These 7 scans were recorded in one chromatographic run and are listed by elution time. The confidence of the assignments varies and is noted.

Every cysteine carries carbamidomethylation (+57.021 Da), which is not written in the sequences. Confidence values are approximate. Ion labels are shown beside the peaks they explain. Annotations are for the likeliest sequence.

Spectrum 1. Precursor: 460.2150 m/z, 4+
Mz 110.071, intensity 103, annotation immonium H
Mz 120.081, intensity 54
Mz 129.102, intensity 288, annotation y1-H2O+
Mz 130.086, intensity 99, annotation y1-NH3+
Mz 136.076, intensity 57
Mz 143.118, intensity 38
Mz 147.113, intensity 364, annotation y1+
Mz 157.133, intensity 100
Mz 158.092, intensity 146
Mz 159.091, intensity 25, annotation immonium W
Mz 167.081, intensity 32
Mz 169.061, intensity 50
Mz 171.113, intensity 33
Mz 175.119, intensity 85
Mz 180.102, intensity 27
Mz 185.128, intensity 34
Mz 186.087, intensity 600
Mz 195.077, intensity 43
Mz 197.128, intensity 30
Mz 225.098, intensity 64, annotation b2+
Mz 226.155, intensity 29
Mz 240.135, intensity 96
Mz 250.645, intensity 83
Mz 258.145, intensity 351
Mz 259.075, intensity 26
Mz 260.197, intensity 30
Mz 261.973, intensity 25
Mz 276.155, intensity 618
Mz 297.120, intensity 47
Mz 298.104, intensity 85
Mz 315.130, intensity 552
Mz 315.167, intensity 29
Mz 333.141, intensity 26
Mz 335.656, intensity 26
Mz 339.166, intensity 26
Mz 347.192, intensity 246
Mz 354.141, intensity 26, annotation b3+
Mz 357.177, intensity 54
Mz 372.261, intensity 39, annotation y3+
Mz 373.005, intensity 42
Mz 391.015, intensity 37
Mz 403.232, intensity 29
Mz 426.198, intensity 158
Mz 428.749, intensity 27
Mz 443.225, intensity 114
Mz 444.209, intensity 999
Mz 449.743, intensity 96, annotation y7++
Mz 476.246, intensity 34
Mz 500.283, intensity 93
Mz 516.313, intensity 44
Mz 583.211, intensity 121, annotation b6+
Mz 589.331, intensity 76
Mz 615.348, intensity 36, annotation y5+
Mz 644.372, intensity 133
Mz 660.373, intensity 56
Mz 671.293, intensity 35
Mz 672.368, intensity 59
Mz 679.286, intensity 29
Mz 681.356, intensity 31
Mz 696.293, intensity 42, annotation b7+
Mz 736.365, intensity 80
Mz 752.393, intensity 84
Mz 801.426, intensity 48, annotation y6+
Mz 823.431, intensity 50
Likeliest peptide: SHEGGDLEDPWNEPKK (fairly high)
Precursor error: +1.7 ppm
Intensity explained: 19%
Cleavages seen: 9 of 15

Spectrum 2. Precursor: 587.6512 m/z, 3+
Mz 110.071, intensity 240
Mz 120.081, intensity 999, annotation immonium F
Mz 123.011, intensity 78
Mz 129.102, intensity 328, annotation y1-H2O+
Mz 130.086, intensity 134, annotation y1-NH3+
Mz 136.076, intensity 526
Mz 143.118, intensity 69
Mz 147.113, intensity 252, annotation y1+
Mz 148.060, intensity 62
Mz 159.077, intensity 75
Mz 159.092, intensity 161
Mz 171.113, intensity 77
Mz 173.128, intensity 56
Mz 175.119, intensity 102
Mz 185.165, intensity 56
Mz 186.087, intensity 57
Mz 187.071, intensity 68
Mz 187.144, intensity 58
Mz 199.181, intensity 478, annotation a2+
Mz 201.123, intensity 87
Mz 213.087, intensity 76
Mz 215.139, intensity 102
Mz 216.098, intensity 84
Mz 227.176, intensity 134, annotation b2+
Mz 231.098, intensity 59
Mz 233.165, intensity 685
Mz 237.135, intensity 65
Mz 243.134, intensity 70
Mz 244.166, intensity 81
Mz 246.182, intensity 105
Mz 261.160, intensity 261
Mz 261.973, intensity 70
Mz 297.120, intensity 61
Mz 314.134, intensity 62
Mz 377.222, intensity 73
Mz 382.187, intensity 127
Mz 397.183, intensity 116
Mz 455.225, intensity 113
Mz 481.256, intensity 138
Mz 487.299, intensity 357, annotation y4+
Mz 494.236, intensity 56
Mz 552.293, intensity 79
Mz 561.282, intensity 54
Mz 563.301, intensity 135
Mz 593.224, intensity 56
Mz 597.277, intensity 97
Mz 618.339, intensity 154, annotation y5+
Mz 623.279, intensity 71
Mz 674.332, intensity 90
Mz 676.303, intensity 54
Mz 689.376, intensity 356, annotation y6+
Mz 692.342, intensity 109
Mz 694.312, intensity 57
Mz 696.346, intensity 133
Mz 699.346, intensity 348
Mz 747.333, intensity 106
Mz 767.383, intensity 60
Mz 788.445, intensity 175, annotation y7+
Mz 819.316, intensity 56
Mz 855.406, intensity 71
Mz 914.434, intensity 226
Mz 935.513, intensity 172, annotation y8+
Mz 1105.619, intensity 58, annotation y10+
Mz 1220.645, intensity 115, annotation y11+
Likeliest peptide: IIEGQN(+0.98)GLFVAMPSRK (high)
Precursor error: +1.5 ppm
Intensity explained: 38%
Cleavages seen: 9 of 15

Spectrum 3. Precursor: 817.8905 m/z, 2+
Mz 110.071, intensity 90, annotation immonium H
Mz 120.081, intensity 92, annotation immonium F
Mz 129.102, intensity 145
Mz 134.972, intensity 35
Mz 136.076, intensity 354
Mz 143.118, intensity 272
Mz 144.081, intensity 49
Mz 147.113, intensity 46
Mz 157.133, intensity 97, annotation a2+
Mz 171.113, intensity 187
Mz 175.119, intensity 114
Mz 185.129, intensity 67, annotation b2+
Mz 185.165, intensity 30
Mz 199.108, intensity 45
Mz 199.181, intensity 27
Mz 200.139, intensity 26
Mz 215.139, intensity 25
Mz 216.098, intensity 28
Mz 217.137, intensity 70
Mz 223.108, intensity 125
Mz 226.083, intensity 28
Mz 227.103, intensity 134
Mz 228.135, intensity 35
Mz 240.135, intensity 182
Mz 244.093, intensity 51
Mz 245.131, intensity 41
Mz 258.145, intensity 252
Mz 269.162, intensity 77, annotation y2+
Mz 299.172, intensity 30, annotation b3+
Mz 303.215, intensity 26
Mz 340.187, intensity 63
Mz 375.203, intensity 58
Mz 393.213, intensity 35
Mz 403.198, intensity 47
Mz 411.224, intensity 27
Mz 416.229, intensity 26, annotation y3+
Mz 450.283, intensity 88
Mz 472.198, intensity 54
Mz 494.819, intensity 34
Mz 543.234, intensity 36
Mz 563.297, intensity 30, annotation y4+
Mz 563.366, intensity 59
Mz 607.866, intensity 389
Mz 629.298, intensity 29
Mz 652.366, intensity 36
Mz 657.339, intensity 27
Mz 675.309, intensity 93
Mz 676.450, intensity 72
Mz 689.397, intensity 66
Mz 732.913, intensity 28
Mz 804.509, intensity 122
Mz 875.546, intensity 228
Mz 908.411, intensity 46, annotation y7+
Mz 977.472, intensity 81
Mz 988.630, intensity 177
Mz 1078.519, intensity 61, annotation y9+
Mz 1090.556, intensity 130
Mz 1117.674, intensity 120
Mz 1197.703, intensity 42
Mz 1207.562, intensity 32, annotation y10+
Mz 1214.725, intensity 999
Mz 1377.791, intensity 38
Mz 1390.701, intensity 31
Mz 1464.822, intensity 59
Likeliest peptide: ALNEEGIDTEFFHL (fairly high)
Precursor error: +2.5 ppm
Intensity explained: 10%
Cleavages seen: 8 of 13

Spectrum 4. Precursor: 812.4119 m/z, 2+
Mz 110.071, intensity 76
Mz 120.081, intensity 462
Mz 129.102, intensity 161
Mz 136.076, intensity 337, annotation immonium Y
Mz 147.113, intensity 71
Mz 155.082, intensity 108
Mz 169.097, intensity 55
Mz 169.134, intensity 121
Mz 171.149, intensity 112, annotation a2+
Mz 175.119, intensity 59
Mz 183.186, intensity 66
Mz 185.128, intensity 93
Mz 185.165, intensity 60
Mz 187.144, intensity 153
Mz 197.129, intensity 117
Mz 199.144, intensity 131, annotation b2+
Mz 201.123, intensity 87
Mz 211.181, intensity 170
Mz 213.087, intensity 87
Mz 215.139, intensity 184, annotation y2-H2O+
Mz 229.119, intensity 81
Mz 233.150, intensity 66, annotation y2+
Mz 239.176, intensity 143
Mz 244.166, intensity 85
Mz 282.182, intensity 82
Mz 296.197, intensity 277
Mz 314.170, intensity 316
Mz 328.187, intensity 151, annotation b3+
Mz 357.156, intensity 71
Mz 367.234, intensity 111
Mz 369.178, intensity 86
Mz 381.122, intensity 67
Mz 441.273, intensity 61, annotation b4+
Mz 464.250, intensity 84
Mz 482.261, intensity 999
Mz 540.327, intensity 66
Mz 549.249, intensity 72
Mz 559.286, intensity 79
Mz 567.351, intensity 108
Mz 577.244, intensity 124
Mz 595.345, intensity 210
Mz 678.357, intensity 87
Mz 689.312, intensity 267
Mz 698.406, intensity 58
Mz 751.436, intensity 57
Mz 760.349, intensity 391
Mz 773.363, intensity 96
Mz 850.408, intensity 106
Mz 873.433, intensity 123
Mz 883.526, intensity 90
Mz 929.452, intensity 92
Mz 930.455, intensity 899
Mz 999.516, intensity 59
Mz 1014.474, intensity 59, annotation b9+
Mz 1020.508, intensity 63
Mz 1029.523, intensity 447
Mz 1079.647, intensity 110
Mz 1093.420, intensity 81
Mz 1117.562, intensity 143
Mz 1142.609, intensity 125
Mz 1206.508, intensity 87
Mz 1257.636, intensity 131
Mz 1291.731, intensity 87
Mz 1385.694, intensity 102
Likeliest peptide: VVELCPVCGYITLT (medium)

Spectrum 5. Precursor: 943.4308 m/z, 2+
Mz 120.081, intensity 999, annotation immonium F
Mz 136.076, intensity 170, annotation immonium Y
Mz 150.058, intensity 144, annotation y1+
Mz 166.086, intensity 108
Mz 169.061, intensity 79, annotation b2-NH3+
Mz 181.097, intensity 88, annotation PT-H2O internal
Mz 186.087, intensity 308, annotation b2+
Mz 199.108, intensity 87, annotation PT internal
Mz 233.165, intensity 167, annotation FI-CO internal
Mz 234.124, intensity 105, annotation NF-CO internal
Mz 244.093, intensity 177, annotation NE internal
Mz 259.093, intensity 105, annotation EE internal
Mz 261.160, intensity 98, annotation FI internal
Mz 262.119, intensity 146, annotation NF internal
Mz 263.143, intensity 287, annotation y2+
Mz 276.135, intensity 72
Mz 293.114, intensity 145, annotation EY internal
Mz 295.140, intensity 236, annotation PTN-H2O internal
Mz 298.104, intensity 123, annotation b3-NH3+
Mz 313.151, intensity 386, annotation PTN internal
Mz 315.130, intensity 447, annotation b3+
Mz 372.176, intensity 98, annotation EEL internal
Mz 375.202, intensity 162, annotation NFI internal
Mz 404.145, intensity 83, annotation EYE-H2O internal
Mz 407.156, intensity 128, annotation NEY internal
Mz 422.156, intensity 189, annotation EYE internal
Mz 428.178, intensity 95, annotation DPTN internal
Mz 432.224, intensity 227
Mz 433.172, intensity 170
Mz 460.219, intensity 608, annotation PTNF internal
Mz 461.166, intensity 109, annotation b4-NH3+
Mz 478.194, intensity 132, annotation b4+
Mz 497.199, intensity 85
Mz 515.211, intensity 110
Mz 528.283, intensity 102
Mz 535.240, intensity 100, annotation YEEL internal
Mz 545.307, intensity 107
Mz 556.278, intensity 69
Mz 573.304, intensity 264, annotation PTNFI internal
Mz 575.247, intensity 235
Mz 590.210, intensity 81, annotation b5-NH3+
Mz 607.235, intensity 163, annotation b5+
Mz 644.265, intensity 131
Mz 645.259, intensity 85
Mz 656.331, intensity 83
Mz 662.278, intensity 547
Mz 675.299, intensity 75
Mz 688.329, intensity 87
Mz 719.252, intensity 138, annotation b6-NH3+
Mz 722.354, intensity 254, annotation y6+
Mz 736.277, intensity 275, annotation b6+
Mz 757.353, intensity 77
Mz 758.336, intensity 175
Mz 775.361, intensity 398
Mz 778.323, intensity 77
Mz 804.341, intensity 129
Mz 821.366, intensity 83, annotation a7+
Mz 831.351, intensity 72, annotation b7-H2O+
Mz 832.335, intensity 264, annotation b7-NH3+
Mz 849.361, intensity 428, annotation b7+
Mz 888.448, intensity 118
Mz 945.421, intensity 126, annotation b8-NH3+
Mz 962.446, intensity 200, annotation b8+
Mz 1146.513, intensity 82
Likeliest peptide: ANEYEELISDPTNFIM (fairly high)
Precursor error: +1.0 ppm
Intensity explained: 71%
Cleavages seen: 10 of 15

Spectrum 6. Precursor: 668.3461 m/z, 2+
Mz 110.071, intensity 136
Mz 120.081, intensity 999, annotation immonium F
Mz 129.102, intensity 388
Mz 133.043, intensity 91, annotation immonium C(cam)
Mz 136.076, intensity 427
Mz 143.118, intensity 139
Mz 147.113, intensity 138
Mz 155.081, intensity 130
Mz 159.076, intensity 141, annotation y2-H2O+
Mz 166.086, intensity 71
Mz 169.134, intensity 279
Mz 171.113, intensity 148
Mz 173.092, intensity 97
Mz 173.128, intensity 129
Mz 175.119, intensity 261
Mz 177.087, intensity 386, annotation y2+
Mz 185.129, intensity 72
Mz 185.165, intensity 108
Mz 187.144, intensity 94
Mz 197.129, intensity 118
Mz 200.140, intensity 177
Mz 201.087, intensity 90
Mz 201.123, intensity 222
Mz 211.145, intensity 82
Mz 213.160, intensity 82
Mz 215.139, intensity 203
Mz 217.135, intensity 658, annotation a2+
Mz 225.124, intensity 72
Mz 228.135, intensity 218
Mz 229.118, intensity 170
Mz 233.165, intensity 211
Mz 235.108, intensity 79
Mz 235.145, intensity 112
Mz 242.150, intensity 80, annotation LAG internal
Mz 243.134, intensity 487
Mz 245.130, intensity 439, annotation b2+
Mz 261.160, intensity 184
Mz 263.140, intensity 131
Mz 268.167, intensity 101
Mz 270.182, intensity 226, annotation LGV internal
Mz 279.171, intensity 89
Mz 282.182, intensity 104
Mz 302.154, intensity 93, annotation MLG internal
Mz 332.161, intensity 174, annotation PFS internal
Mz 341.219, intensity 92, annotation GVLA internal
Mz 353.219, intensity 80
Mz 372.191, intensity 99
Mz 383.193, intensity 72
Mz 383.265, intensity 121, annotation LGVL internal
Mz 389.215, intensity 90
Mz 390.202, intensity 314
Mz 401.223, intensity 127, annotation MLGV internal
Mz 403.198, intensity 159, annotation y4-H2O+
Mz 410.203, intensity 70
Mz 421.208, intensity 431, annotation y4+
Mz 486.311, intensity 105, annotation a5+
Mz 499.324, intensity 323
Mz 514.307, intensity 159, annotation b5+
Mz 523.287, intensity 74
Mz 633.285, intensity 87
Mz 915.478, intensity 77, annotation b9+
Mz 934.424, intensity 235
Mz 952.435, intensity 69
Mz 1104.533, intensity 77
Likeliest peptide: LMLGVLAGCPFSA (low)

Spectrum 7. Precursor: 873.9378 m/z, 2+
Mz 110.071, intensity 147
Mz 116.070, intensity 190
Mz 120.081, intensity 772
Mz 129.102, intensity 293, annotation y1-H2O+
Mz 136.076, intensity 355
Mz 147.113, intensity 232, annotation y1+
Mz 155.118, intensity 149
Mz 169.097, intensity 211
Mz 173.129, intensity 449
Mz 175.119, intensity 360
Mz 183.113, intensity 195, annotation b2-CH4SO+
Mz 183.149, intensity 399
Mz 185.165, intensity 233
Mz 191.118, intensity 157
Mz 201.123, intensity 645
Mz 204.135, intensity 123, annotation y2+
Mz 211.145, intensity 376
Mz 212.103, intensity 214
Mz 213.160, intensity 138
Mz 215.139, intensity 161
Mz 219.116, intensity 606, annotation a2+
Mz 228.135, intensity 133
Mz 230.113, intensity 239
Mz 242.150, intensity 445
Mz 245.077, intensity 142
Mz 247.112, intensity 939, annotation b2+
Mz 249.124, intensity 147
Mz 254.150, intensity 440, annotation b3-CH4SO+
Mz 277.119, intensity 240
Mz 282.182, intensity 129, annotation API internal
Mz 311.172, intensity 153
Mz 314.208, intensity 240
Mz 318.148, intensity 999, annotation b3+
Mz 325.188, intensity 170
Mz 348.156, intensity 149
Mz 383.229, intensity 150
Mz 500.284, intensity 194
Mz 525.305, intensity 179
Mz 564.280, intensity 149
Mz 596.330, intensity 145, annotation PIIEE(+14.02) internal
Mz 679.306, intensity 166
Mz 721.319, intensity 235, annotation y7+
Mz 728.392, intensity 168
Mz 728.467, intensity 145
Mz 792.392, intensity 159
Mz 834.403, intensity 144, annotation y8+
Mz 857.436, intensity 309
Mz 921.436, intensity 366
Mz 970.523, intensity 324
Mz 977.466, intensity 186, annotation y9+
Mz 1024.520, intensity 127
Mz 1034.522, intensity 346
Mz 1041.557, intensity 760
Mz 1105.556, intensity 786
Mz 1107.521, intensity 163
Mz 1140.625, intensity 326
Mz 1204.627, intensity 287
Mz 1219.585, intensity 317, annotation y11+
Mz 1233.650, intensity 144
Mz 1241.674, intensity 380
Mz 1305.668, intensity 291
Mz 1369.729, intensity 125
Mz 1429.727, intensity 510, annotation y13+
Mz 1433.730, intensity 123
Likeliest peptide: M(+15.99)VAPIIEE(+14.02)LADEMAGK (fairly high)
Precursor error: +1.8 ppm
Intensity explained: 29%
Cleavages seen: 8 of 15

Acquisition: The protein sample was treated with trypsin for digestion. Acquisition: HCD on Orbitrap Exploris 480.